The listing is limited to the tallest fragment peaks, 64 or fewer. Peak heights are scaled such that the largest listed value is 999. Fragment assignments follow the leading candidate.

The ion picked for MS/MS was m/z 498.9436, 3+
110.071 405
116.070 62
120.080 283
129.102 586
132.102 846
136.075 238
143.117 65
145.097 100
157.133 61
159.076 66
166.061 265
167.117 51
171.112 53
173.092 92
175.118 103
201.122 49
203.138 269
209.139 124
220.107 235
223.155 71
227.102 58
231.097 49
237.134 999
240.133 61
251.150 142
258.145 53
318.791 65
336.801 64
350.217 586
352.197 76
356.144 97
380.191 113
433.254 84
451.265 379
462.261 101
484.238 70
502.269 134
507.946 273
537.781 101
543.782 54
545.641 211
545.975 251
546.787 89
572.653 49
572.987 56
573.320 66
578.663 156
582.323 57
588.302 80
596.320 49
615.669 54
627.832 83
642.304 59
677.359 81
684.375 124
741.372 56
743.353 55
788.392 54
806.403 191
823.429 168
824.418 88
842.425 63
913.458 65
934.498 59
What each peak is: {"237.134": "b2", "132.102": "y1", "350.217": "b3", "110.071": "Imm-H", "451.265": "b4", "203.138": "y2", "806.403": "b7", "251.150": "int(HL)", "209.139": "a2", "537.781": "b10-H2O++", "145.097": "int(TA-CO)", "356.144": "int(PEE)", "173.092": "int(TA)", "546.787": "b10++", "433.254": "b4-H2O", "677.359": "b6", "352.197": "int(HLT)", "223.155": "int(HL-CO)", "484.238": "int(PEEK)", "159.076": "int(SA)", "143.117": "int(AV-CO)", "240.133": "int(EK-H2O)", "934.498": "b8", "642.304": "int(PEEKSA)", "227.102": "int(PE)", "788.392": "b7-H2O", "258.145": "int(EK)", "171.112": "int(AV)", "201.122": "int(VT)", "596.320": "b11++"}
Best candidate: VHLTPEEKSAVTAL
Conf.: 99%
Next best: none
PTMs: none
Calculated monoisotopic mass: 1493.8090 Da
Precursor mass error: +0.0 ppm
Explained intensity: 55%
Cleavages seen: 10 of 13
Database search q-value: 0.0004
Protein: Hemoglobin subunit beta (HBB, P68871)
Location: 2-15
Organism: Homo sapiens
Observed mass: 1493.809 Da
Order not shown by the fragments: V1-H2, P5-E6, S9-A10

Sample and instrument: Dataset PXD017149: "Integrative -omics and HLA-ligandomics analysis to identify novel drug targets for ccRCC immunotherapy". Sample: Homo sapiens. The sample: material: tumor tissue; clinical group: clear cell renal cell carcinoma; extract: HLA class II peptides (Tü39 and L243 immunoprecipitation). The spectra come from peptides that were not subjected to protease digestion. Instrument used: LTQ Orbitrap. Fragmentation used: HCD.